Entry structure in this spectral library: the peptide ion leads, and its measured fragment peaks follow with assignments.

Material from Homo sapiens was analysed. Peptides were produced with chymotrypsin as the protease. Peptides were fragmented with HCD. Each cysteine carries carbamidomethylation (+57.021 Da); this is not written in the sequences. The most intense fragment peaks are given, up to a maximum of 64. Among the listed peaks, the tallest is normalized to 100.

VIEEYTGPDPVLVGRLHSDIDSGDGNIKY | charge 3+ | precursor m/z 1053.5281
m/z: 178.312; I: 9
m/z: 185.165; I: 62; ion: a_2
m/z: 213.160; I: 48; ion: b_2
m/z: 229.155; I: 12
m/z: 243.134; I: 9; ion: internal IE
m/z: 259.093; I: 20; ion: internal EE
m/z: 274.093; I: 9
m/z: 276.135; I: 12
m/z: 302.151; I: 15
m/z: 310.177; I: 20; ion: y_2
m/z: 342.203; I: 27; ion: b_3
m/z: 372.178; I: 11; ion: internal IEE
m/z: 422.157; I: 12; ion: internal EEY
m/z: 443.251; I: 8; ion: a_4
m/z: 471.247; I: 35; ion: b_4
m/z: 521.226; I: 8
m/z: 594.326; I: 27; ion: y_5
m/z: 606.315; I: 11; ion: a_5
m/z: 634.310; I: 11; ion: b_5
m/z: 717.347; I: 8; ion: b_6-H2O
m/z: 734.413; I: 8
m/z: 735.358; I: 8; ion: b_6
m/z: 737.360; I: 7
m/z: 828.343; I: 8
m/z: 850.444; I: 10
m/z: 853.407; I: 28; ion: y_8
m/z: 873.927; I: 16; ion: y_16++
m/z: 874.428; I: 20; ion: y_16++ M+1
m/z: 894.950; I: 9
m/z: 915.401; I: 11
m/z: 915.902; I: 46
m/z: 923.468; I: 11; ion: y_17++
m/z: 968.434; I: 8; ion: y_9
m/z: 977.142; I: 12
m/z: 978.546; I: 6
m/z: 980.002; I: 10; ion: y_18++
m/z: 982.812; I: 6; ion: y_27+++
m/z: 983.146; I: 15; ion: y_27+++ M+1
m/z: 987.525; I: 9
m/z: 1047.526; I: 7; ion: precursor-H2O+++
m/z: 1069.557; I: 9; ion: y_20-NH3++
m/z: 1078.063; I: 100; ion: y_20++
m/z: 1081.519; I: 12; ion: y_10
m/z: 1105.246; I: 7
m/z: 1122.078; I: 7
m/z: 1172.601; I: 6
m/z: 1180.665; I: 8
m/z: 1184.104; I: 49; ion: y_22++
m/z: 1204.109; I: 10; ion: y_23-NH3++
m/z: 1212.614; I: 77; ion: y_23++
m/z: 1254.132; I: 7; ion: y_24-H2O++
m/z: 1254.631; I: 14; ion: y_24-NH3++
m/z: 1263.138; I: 77; ion: y_24++
m/z: 1283.583; I: 9; ion: y_12
m/z: 1319.139; I: 7
m/z: 1344.671; I: 44; ion: y_25++
m/z: 1368.665; I: 9; ion: b_26++
m/z: 1386.558; I: 9
m/z: 1400.688; I: 9; ion: y_26-NH3++
m/z: 1409.191; I: 20; ion: y_26++
m/z: 1425.205; I: 9; ion: b_27++
m/z: 1464.707; I: 9; ion: y_27-H2O++
m/z: 1473.712; I: 27; ion: y_27++
m/z: 1830.797; I: 13
Assignment confidence: very strong, 99%

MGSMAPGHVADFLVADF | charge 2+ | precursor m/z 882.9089
m/z: 156.077; I: 11
m/z: 159.092; I: 11
m/z: 166.087; I: 62; ion: y_1
m/z: 169.134; I: 18
m/z: 171.113; I: 11
m/z: 178.311; I: 39
m/z: 178.318; I: 27
m/z: 187.072; I: 21
m/z: 188.071; I: 31
m/z: 197.129; I: 22
m/z: 201.124; I: 17
m/z: 205.098; I: 19
m/z: 216.098; I: 13
m/z: 227.103; I: 15
m/z: 228.135; I: 10
m/z: 229.119; I: 11
m/z: 258.092; I: 12; ion: b_3-H2O
m/z: 263.103; I: 10; ion: y_2-H2O
m/z: 276.102; I: 12; ion: b_3
m/z: 276.135; I: 38
m/z: 277.119; I: 26
m/z: 281.114; I: 46; ion: y_2
m/z: 286.141; I: 16; ion: internal VAD
m/z: 294.146; I: 17
m/z: 300.120; I: 10
m/z: 316.130; I: 15
m/z: 328.224; I: 18
m/z: 347.140; I: 16; ion: internal GSMA
m/z: 352.151; I: 10; ion: y_3
m/z: 402.182; I: 15
m/z: 478.181; I: 10; ion: b_5
m/z: 577.275; I: 15; ion: internal PGHVAD
m/z: 587.265; I: 25
m/z: 592.285; I: 10
m/z: 601.262; I: 39; ion: b_12++
m/z: 622.292; I: 10
m/z: 643.807; I: 39
m/z: 648.800; I: 10; ion: b_13-H2O++
m/z: 657.805; I: 19; ion: b_13++
m/z: 724.343; I: 16
m/z: 769.314; I: 14; ion: b_8
m/z: 837.428; I: 23
m/z: 868.384; I: 20; ion: b_9
m/z: 936.497; I: 23
m/z: 939.420; I: 14; ion: b_10
m/z: 1007.535; I: 18
m/z: 1012.993; I: 31
m/z: 1013.493; I: 53
m/z: 1054.448; I: 34; ion: b_11
m/z: 1070.479; I: 10
m/z: 1112.542; I: 11
m/z: 1122.561; I: 24
m/z: 1126.040; I: 19
m/z: 1126.542; I: 71
m/z: 1144.589; I: 10
m/z: 1159.539; I: 10
m/z: 1162.078; I: 13
m/z: 1176.075; I: 21
m/z: 1183.559; I: 13
m/z: 1201.517; I: 82; ion: b_12
m/z: 1286.610; I: 11; ion: a_13
m/z: 1287.637; I: 17; ion: y_12
m/z: 1314.602; I: 100; ion: b_13
m/z: 1413.670; I: 43; ion: b_14
Assignment confidence: very strong, 99%